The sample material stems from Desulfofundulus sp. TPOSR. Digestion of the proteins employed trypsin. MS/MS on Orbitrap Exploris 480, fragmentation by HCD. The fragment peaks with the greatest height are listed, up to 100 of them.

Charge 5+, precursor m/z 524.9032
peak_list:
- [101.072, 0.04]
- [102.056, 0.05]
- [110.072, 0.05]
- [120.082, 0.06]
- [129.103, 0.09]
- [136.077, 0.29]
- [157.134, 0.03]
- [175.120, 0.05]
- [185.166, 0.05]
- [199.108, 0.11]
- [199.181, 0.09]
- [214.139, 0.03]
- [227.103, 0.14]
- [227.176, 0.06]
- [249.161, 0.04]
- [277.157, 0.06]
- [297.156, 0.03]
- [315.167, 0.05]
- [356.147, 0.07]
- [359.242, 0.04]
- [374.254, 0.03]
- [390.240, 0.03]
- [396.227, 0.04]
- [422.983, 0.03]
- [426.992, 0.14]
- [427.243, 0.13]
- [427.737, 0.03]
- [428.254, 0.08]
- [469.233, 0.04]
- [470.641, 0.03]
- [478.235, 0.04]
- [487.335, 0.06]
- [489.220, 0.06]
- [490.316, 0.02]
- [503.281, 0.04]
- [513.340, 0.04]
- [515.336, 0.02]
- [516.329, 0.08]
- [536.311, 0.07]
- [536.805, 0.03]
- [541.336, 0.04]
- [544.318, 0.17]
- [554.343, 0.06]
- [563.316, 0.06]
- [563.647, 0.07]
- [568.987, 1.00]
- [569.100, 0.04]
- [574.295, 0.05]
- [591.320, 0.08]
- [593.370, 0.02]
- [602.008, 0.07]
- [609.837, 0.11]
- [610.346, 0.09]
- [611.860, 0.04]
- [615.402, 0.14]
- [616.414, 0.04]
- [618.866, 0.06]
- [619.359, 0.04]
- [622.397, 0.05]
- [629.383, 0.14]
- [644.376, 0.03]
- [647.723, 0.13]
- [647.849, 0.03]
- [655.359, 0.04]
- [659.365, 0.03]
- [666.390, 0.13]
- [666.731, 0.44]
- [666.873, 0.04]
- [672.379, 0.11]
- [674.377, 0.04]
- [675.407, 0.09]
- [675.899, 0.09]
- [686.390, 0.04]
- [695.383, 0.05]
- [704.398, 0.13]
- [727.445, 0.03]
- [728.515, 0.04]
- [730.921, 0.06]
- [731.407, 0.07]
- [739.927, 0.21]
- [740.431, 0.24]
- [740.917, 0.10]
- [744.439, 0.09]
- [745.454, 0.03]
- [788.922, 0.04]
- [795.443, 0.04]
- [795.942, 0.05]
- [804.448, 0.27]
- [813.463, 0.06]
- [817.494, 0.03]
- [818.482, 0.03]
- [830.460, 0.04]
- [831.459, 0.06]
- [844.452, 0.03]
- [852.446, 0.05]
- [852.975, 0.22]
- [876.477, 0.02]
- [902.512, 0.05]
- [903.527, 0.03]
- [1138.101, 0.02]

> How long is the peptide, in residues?
A total of 22 residues.

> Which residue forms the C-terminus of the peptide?
Lysine, i.e. K.

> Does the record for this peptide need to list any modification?
No, there is none to report.

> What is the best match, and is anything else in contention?
LINSLYIVPEELEQHNLKLARK
Match confidence: 0.99

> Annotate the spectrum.
101.072: imm. Q, 102.056: imm. E, 110.072: imm. H, 129.103: y1-H2O, 136.077: imm. Y, 199.108: int. PE-CO, 199.181: a2, 227.103: int. PE, 227.176: b2, 249.161: int. LY-CO, 277.157: int. LY, 297.156: int. INS-H2O, 315.167: int. INS, 356.147: int. PEE, 374.254: y3, 390.240: int. LYI, 428.254: b4, 469.233: int. PEEL, 487.335: y4, 490.316: y8^2, 513.340: a5, 541.336: b5, 554.343: y9^2, 568.987: y14^3, 602.008: y15^3, 610.346: y10-NH3^2, 618.866: y10^2, 675.407: y11^2, 686.390: b6-H2O, 704.398: b6, 728.515: y6, 730.921: y12-H2O^2, 731.407: y12-NH3^2, 739.927: y12^2, 740.431: y12^2 13C, 795.443: y13-H2O^2, 795.942: y13-NH3^2, 804.448: y13^2, 817.494: b7, 844.452: y14-NH3^2, 852.975: y14^2, 902.512: y15^2

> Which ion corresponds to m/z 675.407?
It is y11^2 at m/z 675.407: the last 11 residues (LEQHNLKLARK), charge 2+.

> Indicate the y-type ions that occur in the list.
y3, y4, y6, y8, y9, y10, y11, y12, y13, y14 and y15.